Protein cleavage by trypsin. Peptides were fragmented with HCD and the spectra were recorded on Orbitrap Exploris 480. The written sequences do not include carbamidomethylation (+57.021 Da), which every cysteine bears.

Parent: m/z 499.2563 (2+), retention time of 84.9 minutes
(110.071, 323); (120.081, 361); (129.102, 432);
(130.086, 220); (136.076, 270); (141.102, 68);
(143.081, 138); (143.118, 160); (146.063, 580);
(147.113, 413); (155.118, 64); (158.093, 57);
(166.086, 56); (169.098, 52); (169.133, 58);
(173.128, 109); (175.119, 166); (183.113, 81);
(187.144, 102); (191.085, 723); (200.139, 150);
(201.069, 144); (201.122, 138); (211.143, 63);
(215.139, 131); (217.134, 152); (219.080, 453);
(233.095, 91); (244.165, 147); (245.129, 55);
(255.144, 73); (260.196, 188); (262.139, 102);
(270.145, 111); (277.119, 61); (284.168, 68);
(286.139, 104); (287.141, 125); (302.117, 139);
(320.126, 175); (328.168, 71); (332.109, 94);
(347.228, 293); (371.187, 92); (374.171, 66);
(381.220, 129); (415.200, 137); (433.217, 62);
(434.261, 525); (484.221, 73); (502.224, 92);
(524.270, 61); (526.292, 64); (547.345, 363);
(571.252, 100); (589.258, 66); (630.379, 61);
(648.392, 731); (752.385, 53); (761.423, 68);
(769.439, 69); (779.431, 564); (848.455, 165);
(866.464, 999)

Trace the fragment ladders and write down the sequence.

For the precursor at m/z 499.2563 in charge state 2+, the neutral mass is 996.498 Da.

y series (read from the C-terminus; start 19.018, water plus a proton):
y1 147.113: +128.095 = K
y2 260.196: +113.083 = L/I
y3 347.228: +87.032 = S
y4 434.261: +87.033 = S
y5 547.345: +113.084 = L/I
y6 648.392: +101.047 = T
y7 779.431: +131.039 = M
y8 866.464: +87.033 = S
End of the y ladder to MH+: 131.04 = M

MSMTLSSLK is the matched peptide, and its calculated mass is 996.498 Da. The ladders do not distinguish L from I.

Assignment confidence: 0.99
Assigned peaks: 129.102 is y1-H2O | 130.086 is y1-NH3 | 147.113 is y1 | 173.128 is int(LS-CO) | 183.113 is int(LS-H2O) | 187.144 is int(TL-CO) | 191.085 is a2 | 201.069 is b2-H2O | 201.122 is int(LS) | 215.139 is int(TL) | 219.080 is b2 | 233.095 is int(MT) | 260.196 is y2 | 302.117 is int(SMT-H2O) | 320.126 is int(SMT) | 332.109 is b3-H2O | 347.228 is y3 | 434.261 is y4 | 547.345 is y5 | 630.379 is y6-H2O | 648.392 is y6 | 761.423 is y7-H2O | 779.431 is y7 | 848.455 is y8-H2O | 866.464 is y8